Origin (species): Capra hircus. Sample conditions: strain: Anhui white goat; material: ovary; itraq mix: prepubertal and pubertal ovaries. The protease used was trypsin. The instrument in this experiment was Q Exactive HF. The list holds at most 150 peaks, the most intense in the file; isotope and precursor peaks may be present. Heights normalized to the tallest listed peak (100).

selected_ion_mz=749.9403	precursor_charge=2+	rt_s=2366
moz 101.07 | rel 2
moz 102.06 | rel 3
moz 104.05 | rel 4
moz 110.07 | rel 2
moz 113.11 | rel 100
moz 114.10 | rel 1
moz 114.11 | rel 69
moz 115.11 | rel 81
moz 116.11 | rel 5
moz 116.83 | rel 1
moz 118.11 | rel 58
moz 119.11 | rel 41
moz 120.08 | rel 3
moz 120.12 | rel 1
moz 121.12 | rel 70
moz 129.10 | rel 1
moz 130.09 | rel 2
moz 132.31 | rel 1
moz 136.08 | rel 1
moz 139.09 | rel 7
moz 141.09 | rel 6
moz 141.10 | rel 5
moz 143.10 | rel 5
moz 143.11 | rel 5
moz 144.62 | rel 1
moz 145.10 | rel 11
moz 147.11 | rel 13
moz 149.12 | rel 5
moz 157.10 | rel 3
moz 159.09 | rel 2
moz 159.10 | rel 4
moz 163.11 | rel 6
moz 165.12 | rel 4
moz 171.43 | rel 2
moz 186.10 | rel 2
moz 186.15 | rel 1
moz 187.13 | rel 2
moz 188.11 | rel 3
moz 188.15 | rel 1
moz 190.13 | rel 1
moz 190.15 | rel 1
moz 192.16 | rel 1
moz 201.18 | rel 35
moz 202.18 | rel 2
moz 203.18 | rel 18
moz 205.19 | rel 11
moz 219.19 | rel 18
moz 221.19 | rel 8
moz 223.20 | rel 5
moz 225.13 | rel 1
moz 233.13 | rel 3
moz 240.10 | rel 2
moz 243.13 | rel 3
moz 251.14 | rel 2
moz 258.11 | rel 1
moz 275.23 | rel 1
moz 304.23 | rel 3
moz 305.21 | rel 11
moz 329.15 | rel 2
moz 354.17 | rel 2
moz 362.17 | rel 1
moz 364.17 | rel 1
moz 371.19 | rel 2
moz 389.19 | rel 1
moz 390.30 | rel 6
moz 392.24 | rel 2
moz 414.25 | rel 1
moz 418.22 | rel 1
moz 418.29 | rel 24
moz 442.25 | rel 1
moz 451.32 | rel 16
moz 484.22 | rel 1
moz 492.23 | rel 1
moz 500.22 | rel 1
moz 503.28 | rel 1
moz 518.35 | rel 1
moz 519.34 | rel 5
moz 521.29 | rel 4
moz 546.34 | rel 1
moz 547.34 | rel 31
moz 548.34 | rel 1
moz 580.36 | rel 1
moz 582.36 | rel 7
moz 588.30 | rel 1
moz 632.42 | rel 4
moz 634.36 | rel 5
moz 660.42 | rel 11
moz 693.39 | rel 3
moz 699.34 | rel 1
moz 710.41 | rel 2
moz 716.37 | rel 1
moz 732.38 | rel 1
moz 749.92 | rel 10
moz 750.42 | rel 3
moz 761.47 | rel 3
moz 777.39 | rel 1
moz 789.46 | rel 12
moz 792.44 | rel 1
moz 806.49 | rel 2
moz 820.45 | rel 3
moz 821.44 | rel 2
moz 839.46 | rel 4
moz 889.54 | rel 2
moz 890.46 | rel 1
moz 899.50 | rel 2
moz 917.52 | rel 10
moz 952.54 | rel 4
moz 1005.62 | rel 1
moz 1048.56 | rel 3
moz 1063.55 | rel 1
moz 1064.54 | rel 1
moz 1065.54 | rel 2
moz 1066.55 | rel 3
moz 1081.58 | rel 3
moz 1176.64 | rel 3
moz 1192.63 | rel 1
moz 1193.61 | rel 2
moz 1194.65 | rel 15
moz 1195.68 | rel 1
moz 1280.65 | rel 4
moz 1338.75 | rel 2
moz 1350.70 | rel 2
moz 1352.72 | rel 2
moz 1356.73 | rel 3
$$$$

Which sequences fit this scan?
* (+304.21)-LEIEQMK(+304.21), 0.99

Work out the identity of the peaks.
imm Q at 101.07 | imm E at 102.06 | imm M at 104.05 | tag reporter at 113.11 | tag reporter at 114.10 | tag reporter at 114.11 | tag reporter at 115.11 | tag reporter at 116.11 | tag reporter at 118.11 | tag reporter at 119.11 | tag reporter at 120.12 | tag reporter at 121.12 | cleaved tag at 305.21 | internal IEQ at 371.19 | a1 at 390.30 | b1 at 418.29 | y1 at 451.32 | a2 at 519.34 | b2 at 547.34 | b2 M+1 at 548.34 | y2 at 582.36 | a3 at 632.42 | b3 at 660.42 | y3-NH3 at 693.39 | y3 at 710.41 | a4 at 761.47 | b4 at 789.46 | y4-H2O at 821.44 | y4 at 839.46 | b5-H2O at 899.50 | b5 at 917.52 | y5 at 952.54 | b6 at 1048.56 | y6-NH3 at 1064.54 | y6 at 1081.58

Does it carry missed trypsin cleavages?
There are none.

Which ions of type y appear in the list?
y1, y2, y3, y4, y5 and y6.

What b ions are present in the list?
b1, b2, b3, b4, b5 and b6.

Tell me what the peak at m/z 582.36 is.
The peak at m/z 582.36 is the ion y2, which here means the last 2 residues (MK), charge 1+.